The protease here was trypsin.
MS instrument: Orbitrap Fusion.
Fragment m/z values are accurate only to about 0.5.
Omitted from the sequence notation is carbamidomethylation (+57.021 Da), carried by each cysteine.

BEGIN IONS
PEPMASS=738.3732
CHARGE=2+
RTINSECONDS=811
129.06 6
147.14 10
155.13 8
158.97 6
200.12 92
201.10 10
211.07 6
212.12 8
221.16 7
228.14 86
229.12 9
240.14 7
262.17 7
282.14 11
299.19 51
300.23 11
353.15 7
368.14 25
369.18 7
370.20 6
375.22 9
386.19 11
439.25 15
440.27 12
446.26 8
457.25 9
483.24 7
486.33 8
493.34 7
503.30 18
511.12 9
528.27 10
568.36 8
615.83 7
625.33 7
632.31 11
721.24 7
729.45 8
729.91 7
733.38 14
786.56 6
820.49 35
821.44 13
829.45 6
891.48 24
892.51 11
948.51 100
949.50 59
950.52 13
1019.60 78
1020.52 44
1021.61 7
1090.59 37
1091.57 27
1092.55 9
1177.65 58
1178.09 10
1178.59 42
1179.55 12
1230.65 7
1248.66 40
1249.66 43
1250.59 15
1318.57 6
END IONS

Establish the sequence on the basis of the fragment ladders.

Neutral mass 1474.732 Da (precursor m/z 738.3732, 2+).

In the y series, reading runs from the C-terminus and begins at water plus a proton (19.018):
y1 147.14: +128.12 = K/Q
y2 262.17: +115.03 = D
y3 375.22: +113.05 = L/I
y4 503.30: +128.08 = K/Q
y5 632.31: +129.01 = E
y6 733.38: +101.07 = T
y7 820.49: +87.11 = S
y8 891.48: +70.99 = A
y9 948.51: +57.03 = G
y10 1019.60: +71.09 = A
y11 1090.59: +70.99 = A
y12 1177.65: +87.06 = S
y13 1248.66: +71.01 = A
From: last y ion; to: whole peptide (MH+); difference: 227.08 = a gap, perhaps A + R, or K/Q + V, or L/I + N

With a proton (1.007) as the starting point, the b ladder from the N-terminus reads:
b2 228.14: +227.13 = a gap, perhaps A + R, or K/Q + V, or L/I + N
b3 299.19: +71.05 = A
b4 386.19: +87.00 = S
b5 457.25: +71.06 = A
b6 528.27: +71.02 = A

These singly charged ions give only part of the sequence: {227.13}ASAAGASTE(K/Q)LD(K/Q). Each L may be isoleucine.

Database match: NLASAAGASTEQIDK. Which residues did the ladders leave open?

- NL: calculated 227.127, observed 227.13
Calculated mass 1474.726 Da; observed 1474.732 Da.

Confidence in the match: 99%
Peaks accounted for: 147.14 -> y1 | 262.17 -> y2 | 375.22 -> y3 | 503.30 -> y4 | 632.31 -> y5 | 733.38 -> y6 | 820.49 -> y7 | 891.48 -> y8 | 446.26 -> y8++ | 948.51 -> y9 | 1019.60 -> y10 | 1090.59 -> y11 | 1177.65 -> y12 | 1248.66 -> y13 | 228.14 -> b2 | 299.19 -> b3 | 386.19 -> b4 | 457.25 -> b5 | 528.27 -> b6 | 129.06 -> y1-H2O | 486.33 -> y4-NH3 | 1230.65 -> y13-H2O | 615.83 -> y13-H2O++ | 211.07 -> b2-NH3 | 282.14 -> b3-NH3 | 368.14 -> b4-H2O | 439.25 -> b5-H2O | 568.36 -> b7-NH3 | 200.12 -> a2 | 729.45 -> precursor-H2O++ | 821.44 -> y7 iso1 | 892.51 -> y8 iso1 | 949.50 -> y9 iso1 | 1020.52 -> y10 iso1 | 1091.57 -> y11 iso1